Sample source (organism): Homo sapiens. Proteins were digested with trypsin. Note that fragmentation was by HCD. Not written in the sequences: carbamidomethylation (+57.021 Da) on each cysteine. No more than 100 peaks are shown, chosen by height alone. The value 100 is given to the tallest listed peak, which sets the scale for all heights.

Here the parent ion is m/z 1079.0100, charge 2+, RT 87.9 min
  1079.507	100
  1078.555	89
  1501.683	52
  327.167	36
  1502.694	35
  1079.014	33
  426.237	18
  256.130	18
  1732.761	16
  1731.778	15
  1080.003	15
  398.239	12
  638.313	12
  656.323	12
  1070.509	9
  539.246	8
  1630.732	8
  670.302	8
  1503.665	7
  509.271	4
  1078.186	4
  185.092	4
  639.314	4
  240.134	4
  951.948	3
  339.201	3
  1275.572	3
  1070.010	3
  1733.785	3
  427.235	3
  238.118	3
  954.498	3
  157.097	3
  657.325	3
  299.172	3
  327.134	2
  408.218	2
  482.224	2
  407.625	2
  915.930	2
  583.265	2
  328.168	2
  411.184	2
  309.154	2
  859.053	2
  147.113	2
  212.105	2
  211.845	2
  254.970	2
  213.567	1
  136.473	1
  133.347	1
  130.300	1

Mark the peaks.
147.113 (y(1)); 482.224 (y(4)); 583.265 (y(5)); 670.302 (y(6)); 1275.572 (y(11)); 1501.683 (y(13)); 1630.732 (y(14)); 1731.778 (y(15)); 915.930 (y(16)++); 185.092 (b(2)); 256.130 (b(3)); 327.167 (b(4)); 426.237 (b(5)); 656.323 (b(7)); 238.118 (b(3)-H2O); 309.154 (b(4)-H2O); 408.218 (b(5)-H2O); 509.271 (b(6)-H2O); 638.313 (b(7)-H2O); 157.097 (a(2)); 299.172 (a(4)); 398.239 (a(5)); 1070.010 (precursor-H2O++); 1070.509 (precursor-NH3++); 240.134 (internal PAA); 339.201 (internal PAAV); 328.168 (b(4) isotope); 639.314 (b(7)-H2O isotope); 657.325 (b(7) isotope); 1502.694 (y(13) isotope)

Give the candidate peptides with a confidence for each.
SPAAVTEPETNKFDSTGYDK, almost certain, 99%

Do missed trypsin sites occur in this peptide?
1 in total, after K12.

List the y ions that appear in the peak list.
y1, y4, y5, y6, y11, y13, y14, y15 and y16.